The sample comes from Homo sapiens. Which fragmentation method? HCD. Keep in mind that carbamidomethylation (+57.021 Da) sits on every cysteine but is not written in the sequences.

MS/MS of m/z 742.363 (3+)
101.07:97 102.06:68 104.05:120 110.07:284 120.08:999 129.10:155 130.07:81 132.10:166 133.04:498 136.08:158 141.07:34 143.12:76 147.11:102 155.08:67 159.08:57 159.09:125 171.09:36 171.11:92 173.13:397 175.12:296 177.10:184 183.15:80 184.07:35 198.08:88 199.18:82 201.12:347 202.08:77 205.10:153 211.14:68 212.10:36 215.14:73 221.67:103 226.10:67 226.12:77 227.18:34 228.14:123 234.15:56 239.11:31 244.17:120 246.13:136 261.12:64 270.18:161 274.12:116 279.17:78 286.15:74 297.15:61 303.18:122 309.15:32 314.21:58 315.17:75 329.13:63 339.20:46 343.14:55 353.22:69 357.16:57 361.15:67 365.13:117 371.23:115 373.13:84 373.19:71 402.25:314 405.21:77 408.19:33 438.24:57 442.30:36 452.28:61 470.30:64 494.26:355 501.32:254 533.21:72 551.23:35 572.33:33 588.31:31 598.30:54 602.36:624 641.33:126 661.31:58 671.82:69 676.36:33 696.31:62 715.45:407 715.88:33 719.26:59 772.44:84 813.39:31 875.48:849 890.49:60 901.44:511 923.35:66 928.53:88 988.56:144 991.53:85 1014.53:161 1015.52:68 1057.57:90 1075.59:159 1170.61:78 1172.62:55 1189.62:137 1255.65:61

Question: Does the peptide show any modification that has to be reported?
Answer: The answer is no.

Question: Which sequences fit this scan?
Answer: GFCSVQEDINSLCLTVVQR - 99%

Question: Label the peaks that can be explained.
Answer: 175.12 (y1 +R); 303.18 (y2 +Q); 402.25 (y3 +V); 501.32 (y4 +V); 602.36 (y5 +T); 715.45 (y6 +L); 875.48 (y7 +C); 438.24 (y7 2+); 988.56 (y8 +L); 1075.59 (y9 +S); 1189.62 (y10 +N); 205.10 (b2 +GF); 365.13 (b3 +C); 551.23 (b5 +SV); 923.35 (b8 +QED); 286.15 (y2-NH3); 1057.57 (y9-H2O); 1172.62 (y10-NH3); 533.21 (b5-H2O); 177.10 (a2); 297.15 (int SVQ-H2O); 314.21 (int LTV); 315.17 (int SVQ); 373.13 (int QED); 101.07 (immonium Q); 102.06 (immonium E); 120.08 (immonium F); 133.04 (immonium C(cam))

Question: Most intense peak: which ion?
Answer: m/z 120.08 represents immonium F, namely the immonium ion of phenylalanine.

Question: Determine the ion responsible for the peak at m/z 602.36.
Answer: That peak, m/z 602.36, is y5: the last 5 residues (TVVQR), charge 1+.

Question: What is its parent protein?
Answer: Hydroxymethylglutaryl-CoA synthase, mitochondrial (HMGCS2, P54868), residues 94 to 112.

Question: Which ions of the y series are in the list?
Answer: y1, y2, y3, y4, y5, y6, y7, y8, y9 and y10.